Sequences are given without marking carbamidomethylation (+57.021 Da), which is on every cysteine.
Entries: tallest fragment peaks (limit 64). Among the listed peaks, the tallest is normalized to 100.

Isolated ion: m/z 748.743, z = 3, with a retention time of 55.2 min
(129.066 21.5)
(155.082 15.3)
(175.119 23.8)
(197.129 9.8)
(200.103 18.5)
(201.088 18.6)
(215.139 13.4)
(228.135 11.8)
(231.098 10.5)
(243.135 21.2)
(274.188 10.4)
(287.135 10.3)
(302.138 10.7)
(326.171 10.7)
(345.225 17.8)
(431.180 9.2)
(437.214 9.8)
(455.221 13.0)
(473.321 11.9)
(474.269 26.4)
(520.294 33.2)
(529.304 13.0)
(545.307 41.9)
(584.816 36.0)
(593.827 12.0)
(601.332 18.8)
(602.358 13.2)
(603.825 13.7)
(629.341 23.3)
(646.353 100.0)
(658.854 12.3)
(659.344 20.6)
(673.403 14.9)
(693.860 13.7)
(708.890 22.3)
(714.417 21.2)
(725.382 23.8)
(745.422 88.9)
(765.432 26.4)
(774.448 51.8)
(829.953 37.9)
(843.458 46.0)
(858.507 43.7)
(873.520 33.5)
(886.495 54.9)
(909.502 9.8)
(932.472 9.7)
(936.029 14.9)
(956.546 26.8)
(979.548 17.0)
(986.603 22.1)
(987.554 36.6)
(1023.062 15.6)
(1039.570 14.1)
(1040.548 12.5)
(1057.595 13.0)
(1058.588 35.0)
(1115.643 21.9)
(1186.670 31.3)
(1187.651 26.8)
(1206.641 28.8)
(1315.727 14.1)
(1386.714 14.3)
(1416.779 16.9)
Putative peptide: KGAASSVLELTEAELVTAEAVR (high)
Mods: none; Intensity explained: 57%; Protein's organism: Homo sapiens; Neutral mass: 2243.207 Da; Order not shown by the fragments: K1-V7
Peak assignments: 175.119 is y1, 274.188 is y2, 345.225 is y3, 474.269 is y4, 545.307 is y5, 646.353 is y6, 745.422 is y7, 858.507 is y8, 987.554 is y9, 1058.588 is y10, 601.332 is b7, 714.417 is b8, 843.458 is b9, 956.546 is b10, 1057.595 is b11, 529.304 is b11(2+), 593.827 is b12(2+), 629.341 is b13(2+), 1386.714 is b14, 693.860 is b14(2+), 1039.570 is b11-18, 520.294 is b11-18(2+), 584.816 is b12-18(2+), 129.066 is internal GA, 197.129 is internal LT-18, 200.103 is internal GAA, 201.088 is internal EA, 215.139 is internal LT, 231.098 is internal TE, 243.135 is internal LE, 287.135 is internal GAAS, 302.138 is internal TEA, 431.180 is internal TEAE

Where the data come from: Material from Homo sapiens was analysed. Fragmentation was done with HCD.